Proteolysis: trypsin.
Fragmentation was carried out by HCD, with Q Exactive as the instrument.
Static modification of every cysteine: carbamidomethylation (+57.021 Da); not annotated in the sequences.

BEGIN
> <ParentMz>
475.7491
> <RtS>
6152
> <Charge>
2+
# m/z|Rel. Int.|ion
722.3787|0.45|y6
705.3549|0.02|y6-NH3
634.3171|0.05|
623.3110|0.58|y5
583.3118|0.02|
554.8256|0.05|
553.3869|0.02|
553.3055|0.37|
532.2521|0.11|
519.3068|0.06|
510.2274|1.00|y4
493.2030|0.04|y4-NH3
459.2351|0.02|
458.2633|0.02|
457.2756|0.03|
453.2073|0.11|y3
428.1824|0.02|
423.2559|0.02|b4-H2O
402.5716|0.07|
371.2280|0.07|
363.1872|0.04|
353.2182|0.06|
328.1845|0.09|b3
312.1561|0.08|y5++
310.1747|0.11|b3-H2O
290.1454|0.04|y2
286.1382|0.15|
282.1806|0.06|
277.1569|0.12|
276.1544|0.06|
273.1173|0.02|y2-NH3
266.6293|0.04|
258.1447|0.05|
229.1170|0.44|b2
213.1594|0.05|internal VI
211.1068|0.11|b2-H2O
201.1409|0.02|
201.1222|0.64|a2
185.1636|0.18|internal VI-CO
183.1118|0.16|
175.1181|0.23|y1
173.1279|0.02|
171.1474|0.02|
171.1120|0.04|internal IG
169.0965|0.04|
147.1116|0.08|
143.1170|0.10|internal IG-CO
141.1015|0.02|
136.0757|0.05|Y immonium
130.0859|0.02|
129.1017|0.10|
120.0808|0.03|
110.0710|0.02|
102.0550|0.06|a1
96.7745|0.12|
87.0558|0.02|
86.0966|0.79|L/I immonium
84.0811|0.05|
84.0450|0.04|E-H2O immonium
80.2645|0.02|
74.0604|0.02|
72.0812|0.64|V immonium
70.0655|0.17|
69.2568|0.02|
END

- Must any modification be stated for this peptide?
  No modifications to list.

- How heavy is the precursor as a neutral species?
  Mass (neutral) 949.484 Da, computed as (m/z − 1.00728) × 2.

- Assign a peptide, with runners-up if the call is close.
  {"EVVIGYDR": "firm, 99%"}

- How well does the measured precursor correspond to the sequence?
  Theoretical m/z 475.7507; mass error -3.4 ppm.

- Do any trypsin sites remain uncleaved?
  No missed cleavages.

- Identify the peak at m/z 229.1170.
  m/z 229.1170: b2, the first 2 residues (EV), charge 1+.

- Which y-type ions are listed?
  y1, y2, y3, y4, y5 and y6.